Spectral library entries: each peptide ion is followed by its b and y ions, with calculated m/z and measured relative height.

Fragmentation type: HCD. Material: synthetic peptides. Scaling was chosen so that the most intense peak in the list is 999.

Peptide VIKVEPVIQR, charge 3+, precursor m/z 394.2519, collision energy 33
> 175.119 669 <y1>
> 208.634 30 <y3++>
> 213.160 70 <b2>
> 303.178 350 <y2>
> 306.695 40 <y5++>
> 333.713 30 <b6++>
> 341.255 50 <b3>
> 371.216 140 <y6++>
> 416.262 999 <y3>
> 440.323 40 <b4>
> 484.798 30 <y8++>
> 515.330 220 <y4>
> 541.340 20 <y9++>
> 569.366 190 <b5>
> 612.383 370 <y5>
> 666.419 80 <b6>
> 741.425 120 <y6>
> 765.487 30 <b7>
> 840.494 210 <y7>

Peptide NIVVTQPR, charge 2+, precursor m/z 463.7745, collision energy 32
> 175.119 100 <y1>
> 228.134 230 <b2>
> 272.172 80 <y2>
> 327.203 80 <b3>
> 400.230 30 <y3>
> 501.278 230 <y4>
> 600.346 480 <y5>
> 699.415 999 <y6>

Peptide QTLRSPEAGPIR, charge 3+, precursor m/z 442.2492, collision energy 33
> 175.119 400 <y1>
> 193.132 230 <y3++>
> 221.642 80 <y4++>
> 230.114 20 <b2>
> 257.161 20 <y5++>
> 288.203 130 <y2>
> 343.198 10 <b3>
> 370.208 60 <y7++>
> 385.256 360 <y3>
> 413.725 10 <y8++>
> 442.277 869 <y4>
> 491.775 130 <y9++>
> 513.314 999 <y5>
> 548.317 599 <y10++>
> 586.331 20 <b5>
> 598.841 370 <y11++>
> 642.357 190 <y6>
> 739.410 130 <y7>
> 812.426 40 <b7>
> 826.442 80 <y8>